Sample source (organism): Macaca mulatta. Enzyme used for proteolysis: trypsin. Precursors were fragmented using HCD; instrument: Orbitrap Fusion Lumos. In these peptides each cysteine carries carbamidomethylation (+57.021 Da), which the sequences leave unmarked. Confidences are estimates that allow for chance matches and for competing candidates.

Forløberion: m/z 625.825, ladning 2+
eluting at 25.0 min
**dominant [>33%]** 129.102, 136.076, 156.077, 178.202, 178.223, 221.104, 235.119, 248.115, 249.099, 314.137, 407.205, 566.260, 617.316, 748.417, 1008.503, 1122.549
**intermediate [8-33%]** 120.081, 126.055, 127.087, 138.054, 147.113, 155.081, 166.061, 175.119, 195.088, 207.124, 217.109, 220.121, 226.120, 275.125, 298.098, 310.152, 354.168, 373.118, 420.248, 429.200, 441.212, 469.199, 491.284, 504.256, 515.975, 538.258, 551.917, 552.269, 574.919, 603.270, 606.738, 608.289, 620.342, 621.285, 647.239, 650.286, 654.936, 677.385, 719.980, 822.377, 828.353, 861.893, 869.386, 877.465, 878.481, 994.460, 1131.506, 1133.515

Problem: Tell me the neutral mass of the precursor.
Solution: Taking the proton mass 1.00728 off the m/z and then multiplying by 2 gives 1249.635 Da.

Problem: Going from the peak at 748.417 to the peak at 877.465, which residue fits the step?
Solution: Gap 129.048: glutamate (E), residue mass 129.043.

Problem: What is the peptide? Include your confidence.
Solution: KNMEASVATTAK - confident

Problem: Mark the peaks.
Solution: y1 +K (147.113); y4 +TTA (420.248); y5 +A (491.284); y7 +SV (677.385); y8 +A (748.417); y9 +E (877.465); y10 +M (1008.503); y11 +N (1122.549); y1-H2O (129.102); b2-NH3 (226.120); b8-H2O^2 (407.205); parent-NH3^2 (617.316)

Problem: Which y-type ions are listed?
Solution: y1, y4, y5, y7, y8, y9, y10 and y11.